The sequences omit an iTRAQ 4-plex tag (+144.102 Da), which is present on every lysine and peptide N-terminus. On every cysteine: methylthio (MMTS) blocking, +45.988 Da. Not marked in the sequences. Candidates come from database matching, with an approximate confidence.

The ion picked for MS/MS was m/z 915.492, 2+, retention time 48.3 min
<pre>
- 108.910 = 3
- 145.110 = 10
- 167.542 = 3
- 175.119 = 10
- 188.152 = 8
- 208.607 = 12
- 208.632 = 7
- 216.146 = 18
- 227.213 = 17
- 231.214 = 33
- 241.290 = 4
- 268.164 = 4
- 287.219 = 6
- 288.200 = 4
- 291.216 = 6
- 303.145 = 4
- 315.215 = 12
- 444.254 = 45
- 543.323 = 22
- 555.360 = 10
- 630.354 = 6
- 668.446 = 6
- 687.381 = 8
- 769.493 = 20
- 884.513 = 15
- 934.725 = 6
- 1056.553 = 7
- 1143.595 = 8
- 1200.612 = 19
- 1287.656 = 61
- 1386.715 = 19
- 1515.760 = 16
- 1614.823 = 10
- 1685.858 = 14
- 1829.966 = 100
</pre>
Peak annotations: 145.110 cleaved tag, 175.119 y1, 188.152 a1, 216.146 b1, 268.164 int PAV, 287.219 a2, 288.200 y2, 315.215 b2, 444.254 b3, 543.323 b4, 555.360 y5, 630.354 b5, 668.446 y6, 687.381 b6, 769.493 y7, 884.513 y8, 1056.553 y10, 1143.595 y11, 1200.612 y12, 1287.656 y13, 1386.715 y14, 1515.760 y15, 1614.823 y16, 1829.966 precursor
Plausible peptides:
1. AVEVSGSGDDTLPAVLR, high
Mods: only the fixed ones; Elemental formula: C75[13C]3H132N21[15N]O28; Explained intensity: 80%; From protein: Uncharacterized protein (TRITD_3Av1G265810, A0A9R0S050); Organism: Triticum turgidum

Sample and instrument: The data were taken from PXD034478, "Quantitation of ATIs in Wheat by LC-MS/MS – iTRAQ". Species in the dataset: Triticum aestivum and Triticum turgidum subsp. durum. Amylase/trypsin inhibitors (ATIs) were silenced in common wheat (Bobwhite, by RNAi) and durum wheat (Svevo, by CRISPR-Cas9 editing), and controls and silenced lines were compared by several LC-MS/MS quantitation approaches. In this iTRAQ dataset each durum or common wheat repetition combined the control cultivar (two channels) and one silenced line (two channels) in a 4-plex, fractionated into 12 high-pH fractions. Sample conditions: material: wholemeal flour (grain); extract: total extractable protein (50% 1-propanol, Tris-HCl, DTT), tryptic peptides; itraq mix: control cultivar (114, 116) and ATI-silenced line (115, 117). The proteins had been digested by trypsin. Spectra from Q Exactive HF.